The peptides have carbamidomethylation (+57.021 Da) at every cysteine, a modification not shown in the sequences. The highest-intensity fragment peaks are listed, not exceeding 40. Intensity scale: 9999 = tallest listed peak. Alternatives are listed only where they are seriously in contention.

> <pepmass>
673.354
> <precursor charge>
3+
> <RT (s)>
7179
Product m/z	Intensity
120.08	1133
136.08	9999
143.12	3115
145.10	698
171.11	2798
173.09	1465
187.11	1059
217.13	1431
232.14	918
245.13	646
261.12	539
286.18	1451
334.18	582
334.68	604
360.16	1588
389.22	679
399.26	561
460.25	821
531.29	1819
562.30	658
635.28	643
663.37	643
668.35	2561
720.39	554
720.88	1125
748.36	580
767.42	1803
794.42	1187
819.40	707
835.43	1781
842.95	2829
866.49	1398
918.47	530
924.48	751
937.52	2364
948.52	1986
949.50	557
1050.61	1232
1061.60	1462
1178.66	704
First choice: AVYPFDFQLAVVHAVEGR
Match confidence: 99%
Competing matches: n/a
Elemental formula: C95H140N24O25
Backbone bonds with an ion: 14 of 17
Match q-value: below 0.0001
Assignments: immonium Y = 136.08 | a2 = 143.12 | y15^2 = 842.95 | b2 = 171.11 | y6 = 668.35 | y9 = 937.52 | y5 = 531.29 | y7 = 767.42 | int(PFD) = 360.16 | int(PF-CO) = 217.13 | y8 = 866.49 | y10 = 1050.61 | y14^2 = 794.42 | immonium F = 120.08 | y13^2 = 720.88 | y2 = 232.14 | y4 = 460.25 | y16^2 = 924.48 | y11 = 1178.66 | y15^3 = 562.30 | int(PF) = 245.13 | int(PFDFQ) = 635.28 | y12^2 = 663.37 | y6^2 = 334.68 | b3 = 334.18 | int(PFDFQL) = 748.36 | int(YP) = 261.12
Probably co-isolated: TAILLDAFLNQK, charge 2, m/z 673.89; its peaks: b2 = 173.09 | b3 = 286.18 | y3 = 389.22 | b4 = 399.26 | y7 = 835.43 | y8 = 948.52 | y9 = 1061.60

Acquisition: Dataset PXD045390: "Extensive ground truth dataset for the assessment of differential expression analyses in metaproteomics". The proteins had been digested by trypsin. The fragmentation method was HCD, and the measurements were made on Orbitrap Exploris 480.